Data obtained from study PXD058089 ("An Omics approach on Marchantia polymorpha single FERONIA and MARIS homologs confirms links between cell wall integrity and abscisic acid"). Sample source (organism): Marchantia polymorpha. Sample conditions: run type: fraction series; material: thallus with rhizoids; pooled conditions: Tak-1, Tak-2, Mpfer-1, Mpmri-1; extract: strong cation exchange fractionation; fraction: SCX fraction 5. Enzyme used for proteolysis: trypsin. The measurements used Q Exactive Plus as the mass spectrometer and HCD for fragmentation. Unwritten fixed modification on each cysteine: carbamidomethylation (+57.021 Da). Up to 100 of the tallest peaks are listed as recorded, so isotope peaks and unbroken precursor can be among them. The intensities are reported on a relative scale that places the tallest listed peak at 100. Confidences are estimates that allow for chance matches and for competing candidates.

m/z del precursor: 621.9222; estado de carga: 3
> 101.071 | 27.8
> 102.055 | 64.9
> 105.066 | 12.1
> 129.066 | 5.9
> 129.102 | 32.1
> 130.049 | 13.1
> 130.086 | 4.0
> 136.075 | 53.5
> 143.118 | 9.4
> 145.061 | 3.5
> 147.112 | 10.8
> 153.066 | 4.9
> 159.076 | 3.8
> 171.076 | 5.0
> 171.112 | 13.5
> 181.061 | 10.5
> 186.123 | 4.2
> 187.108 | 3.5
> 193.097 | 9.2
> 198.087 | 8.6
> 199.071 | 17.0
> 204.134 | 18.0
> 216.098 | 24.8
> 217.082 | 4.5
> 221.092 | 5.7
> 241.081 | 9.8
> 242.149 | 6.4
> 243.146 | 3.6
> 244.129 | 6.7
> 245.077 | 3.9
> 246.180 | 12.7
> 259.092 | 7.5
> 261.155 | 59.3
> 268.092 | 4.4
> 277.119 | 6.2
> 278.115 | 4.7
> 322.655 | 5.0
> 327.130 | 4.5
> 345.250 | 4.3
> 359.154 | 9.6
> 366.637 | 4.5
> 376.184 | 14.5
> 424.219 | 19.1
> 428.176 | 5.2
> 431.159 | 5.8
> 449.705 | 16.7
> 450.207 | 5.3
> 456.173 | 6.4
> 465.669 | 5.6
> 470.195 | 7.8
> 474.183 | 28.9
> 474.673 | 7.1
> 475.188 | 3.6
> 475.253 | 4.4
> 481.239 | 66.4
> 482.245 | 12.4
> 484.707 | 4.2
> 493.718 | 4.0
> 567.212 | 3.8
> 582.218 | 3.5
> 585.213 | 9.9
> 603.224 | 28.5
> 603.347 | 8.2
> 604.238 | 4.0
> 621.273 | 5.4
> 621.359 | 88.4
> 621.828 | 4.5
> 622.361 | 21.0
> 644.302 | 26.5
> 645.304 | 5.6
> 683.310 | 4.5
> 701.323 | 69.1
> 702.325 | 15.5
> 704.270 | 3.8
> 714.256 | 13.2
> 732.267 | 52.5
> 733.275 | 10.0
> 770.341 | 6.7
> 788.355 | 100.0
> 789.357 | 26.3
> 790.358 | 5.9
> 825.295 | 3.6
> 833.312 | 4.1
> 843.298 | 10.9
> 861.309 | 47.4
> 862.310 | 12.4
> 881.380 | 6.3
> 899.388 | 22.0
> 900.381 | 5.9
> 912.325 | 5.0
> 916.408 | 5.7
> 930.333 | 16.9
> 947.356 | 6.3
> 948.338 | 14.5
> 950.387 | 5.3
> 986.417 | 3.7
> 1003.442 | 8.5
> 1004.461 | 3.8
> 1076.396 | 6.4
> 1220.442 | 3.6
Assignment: KDDDEEESQSGYGYGGK - 99%
Modified residues: none
Formula: C76H110N20O35
Precursor error: +0.3 ppm
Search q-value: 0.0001
Source protein: Uncharacterized protein (AXG93_1998s1250, A0A176VPV7)
Taxon: Marchantia polymorpha
Precursor neutral mass: 1862.745 Da
Residues the ladder does not order: K1-D2
Fragment matches:
ion	m/z
imm Q	101.07
imm E	102.06
y1-H2O	129.10
y1-NH3	130.09
imm Y	136.08
int(SG)	145.06
y1	147.11
b3-H2O(2+)	171.08
y2-H2O	186.12
y2-NH3	187.11
int(GY-CO)	193.10
int(SQ-H2O)	198.09
int(ES-H2O)	199.07
y2	204.13
int(SQ)	216.10
int(ES)	217.08
int(GY)	221.09
int(EE-H2O)	241.08
y3-H2O	243.15
b2	244.13
int(DE)	245.08
int(EE)	259.09
y3	261.16
int(GYG)	278.12
y6(2+)	322.66
b3	359.15
b6(2+)	366.64
y4	424.22
b7(2+)	431.16
y9-H2O(2+)	449.71
y9-H2O(2+) iso1	450.21
b4-H2O	456.17
b8-H2O(2+)	465.67
b4	474.18
b8(2+)	474.67
b4 iso1	475.19
y5	481.24
y5 iso1	482.25
y10-NH3(2+)	493.72
b10(2+)	582.22
b5-H2O	585.21
b5	603.22
y6	644.30
y6 iso1	645.30
y7	701.32
y7 iso1	702.33
a6	704.27
b6-H2O	714.26
b6	732.27
b6 iso1	733.28
y8-H2O	770.34
y8	788.36
y8 iso1	789.36
y8 iso2	790.36
a7	833.31
b7-H2O	843.30
b7	861.31
b7 iso1	862.31
y9-NH3	899.39
y9	916.41
b8-H2O	930.33
b8	948.34
y10-NH3	986.42
y10	1003.44
b9	1076.40
b11	1220.44